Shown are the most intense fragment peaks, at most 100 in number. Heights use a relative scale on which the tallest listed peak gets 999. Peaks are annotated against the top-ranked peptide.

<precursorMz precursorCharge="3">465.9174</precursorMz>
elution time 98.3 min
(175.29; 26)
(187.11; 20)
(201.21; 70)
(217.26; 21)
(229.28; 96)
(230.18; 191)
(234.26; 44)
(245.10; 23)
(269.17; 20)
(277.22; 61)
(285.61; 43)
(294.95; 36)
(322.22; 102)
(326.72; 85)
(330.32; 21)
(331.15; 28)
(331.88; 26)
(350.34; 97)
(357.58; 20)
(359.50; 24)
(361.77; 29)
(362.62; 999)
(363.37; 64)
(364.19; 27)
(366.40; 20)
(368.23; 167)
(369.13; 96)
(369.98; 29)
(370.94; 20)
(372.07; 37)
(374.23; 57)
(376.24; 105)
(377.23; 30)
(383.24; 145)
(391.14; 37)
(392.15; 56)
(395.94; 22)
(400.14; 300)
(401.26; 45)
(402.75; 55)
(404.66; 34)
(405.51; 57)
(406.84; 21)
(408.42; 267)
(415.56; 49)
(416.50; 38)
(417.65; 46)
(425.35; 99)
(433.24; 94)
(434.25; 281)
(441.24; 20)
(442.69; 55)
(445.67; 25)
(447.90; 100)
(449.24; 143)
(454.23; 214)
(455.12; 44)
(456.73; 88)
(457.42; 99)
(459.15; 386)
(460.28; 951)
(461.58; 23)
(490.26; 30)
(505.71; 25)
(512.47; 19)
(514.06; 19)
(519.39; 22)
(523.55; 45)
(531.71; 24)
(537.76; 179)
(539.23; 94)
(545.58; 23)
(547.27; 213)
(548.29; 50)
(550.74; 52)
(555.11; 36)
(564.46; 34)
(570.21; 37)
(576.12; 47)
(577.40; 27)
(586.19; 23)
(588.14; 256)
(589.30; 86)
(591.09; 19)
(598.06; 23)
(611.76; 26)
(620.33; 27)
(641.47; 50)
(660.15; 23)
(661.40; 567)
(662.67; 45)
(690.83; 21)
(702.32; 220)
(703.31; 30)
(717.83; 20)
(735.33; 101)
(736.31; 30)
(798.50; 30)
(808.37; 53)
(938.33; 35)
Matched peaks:
m/z 459.15: y3
m/z 230.18: y3++
m/z 588.14: y4
m/z 735.33: y5
m/z 368.23: y5++
m/z 425.35: y6++
m/z 400.14: b2
m/z 547.27: b3
m/z 661.40: b4
m/z 808.37: b5
m/z 537.76: b7++
m/z 322.22: y2 or b4-H2O++
m/z 401.26: b2 13C
m/z 548.29: b3 13C
m/z 589.30: y4 13C
m/z 736.31: y5 13C
Assignment: (tmt)-GLFNFEHFR [0.99]
Modifications: a TMT 6/10/11-plex tag on the N-terminus | Precursor error: +0.4 ppm | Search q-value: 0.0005 | Source protein: Neutral alpha-glucosidase AB (PAPYR_5226, A0ABQ8UL30) | Precursor neutral mass: 1394.730 Da

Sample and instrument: Organism of origin: Paratrimastix pyriformis. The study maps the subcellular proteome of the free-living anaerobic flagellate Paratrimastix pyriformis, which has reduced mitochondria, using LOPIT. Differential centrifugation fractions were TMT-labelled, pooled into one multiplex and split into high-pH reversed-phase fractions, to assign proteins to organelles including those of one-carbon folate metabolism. The sample: material: cells; tmt channels: differential centrifugation subcellular fractions (LOPIT). Digestion: trypsin. The measurements used Orbitrap Fusion as the mass spectrometer and CID for fragmentation. Expect fragment mass errors of up to 0.5 m/z.